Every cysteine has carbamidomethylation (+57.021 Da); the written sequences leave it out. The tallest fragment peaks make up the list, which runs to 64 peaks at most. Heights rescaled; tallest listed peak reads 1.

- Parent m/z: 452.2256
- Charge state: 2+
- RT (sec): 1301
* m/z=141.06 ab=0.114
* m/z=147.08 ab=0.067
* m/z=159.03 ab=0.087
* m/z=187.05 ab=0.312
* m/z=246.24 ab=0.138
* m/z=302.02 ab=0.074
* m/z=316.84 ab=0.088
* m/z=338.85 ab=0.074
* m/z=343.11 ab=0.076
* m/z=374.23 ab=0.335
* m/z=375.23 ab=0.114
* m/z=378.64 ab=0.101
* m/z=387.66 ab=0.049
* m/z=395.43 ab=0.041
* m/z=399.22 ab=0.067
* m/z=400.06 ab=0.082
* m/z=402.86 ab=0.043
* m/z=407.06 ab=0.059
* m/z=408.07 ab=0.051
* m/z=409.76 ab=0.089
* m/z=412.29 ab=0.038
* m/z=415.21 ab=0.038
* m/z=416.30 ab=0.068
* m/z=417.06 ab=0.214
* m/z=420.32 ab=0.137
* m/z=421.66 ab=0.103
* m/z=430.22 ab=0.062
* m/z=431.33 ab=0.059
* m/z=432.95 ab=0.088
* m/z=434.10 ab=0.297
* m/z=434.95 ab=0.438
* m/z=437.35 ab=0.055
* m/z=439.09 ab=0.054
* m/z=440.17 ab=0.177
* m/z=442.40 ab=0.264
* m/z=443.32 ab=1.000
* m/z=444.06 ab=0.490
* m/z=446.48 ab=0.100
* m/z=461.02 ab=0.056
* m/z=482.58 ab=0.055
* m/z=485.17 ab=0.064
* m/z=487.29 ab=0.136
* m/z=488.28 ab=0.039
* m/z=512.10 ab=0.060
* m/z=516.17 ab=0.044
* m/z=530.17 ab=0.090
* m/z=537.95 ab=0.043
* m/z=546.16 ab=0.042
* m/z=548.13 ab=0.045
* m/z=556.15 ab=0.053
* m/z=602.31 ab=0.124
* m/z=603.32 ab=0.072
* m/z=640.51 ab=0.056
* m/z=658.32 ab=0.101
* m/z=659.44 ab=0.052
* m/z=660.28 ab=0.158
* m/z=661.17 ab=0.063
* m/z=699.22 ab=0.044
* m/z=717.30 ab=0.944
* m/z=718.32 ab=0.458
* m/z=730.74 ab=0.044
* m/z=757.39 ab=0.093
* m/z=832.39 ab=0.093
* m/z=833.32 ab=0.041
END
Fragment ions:
precursor-H2O++	443.32
y7+	717.30
precursor-NH3++	444.06
y7+ isotope	718.32
y4+	374.23
b2+	187.05
b4+	417.06
y2+	246.24
y5+	487.29
y6+	602.31
y4+ isotope	375.23
b7+	658.32
b8+	757.39
y8+	832.39
b5+	530.17
a2+	159.03
b3+	302.02
y1+	147.08
b5-H2O+	512.10
b7+ isotope	659.44
y8+ isotope	833.32
y5+ isotope	488.28
Possible peptides:
1) ADDDLGAVK 99%
Chemical formula: C37H62N10O16
Calculated monoisotopic mass: 902.4345 Da
Explained intensity: 57%
Bond coverage: 7 of 8
Precursor neutral mass: 902.437 Da
Residues whose order the peaks leave open: G6-A7

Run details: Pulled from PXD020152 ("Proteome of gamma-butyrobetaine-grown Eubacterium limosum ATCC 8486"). The sample originates from Eubacterium limosum. Sample conditions: strain: ATCC 8486; genome: CP019962.1; material: cells; treatment: gamma-butyrobetaine as growth substrate; dose: 50 mM; medium: defined anaerobic low salt medium. Proteins were digested with trypsin. Acquired on Orbitrap Fusion. Fragment m/z values are accurate only to about 0.5.